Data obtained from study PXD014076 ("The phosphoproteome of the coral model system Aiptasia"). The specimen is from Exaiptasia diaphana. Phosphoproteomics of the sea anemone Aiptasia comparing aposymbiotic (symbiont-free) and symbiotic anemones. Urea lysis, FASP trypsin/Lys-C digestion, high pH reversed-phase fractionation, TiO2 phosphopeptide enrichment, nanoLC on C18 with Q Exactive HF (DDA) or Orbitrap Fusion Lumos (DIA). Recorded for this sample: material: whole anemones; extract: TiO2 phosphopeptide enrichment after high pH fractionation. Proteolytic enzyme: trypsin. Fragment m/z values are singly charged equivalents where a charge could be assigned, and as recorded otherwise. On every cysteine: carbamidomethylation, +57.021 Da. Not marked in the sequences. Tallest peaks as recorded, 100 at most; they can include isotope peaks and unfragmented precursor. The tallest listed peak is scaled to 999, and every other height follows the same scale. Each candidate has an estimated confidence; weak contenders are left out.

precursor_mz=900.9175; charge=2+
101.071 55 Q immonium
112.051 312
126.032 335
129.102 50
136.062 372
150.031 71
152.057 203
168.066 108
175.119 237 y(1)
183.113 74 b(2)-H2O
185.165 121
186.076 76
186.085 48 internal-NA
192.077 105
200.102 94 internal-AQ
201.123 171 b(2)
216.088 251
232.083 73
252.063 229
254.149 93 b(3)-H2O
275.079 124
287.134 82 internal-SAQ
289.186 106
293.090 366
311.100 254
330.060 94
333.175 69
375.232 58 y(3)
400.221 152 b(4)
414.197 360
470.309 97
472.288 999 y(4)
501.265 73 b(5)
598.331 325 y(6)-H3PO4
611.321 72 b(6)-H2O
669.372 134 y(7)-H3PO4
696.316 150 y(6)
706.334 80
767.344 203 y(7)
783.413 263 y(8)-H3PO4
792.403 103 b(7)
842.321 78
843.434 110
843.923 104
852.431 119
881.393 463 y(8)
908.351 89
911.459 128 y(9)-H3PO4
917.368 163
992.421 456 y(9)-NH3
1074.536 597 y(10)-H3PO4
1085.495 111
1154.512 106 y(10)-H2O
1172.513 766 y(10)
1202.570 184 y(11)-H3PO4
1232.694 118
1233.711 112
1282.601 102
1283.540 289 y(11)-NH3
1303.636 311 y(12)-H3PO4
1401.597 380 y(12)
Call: LSAQTQYQNAGS(ph)PSLR, 0.99
Modifications: phosphorylation on S12
Chemical formula: C72H118N23O29P
Monoisotopic mass: 1799.8203 Da
Explained intensity: 59%
Bonds covered: 11 of 15
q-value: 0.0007
Protein: Uncharacterized protein (A0A913YJ76)
Position in protein: 251-266
Species: Exaiptasia diaphana
Precursor neutral mass: 1799.820 Da
Order not shown by the fragments: L1-S2, A3-Q4, G11-S12, S14-L15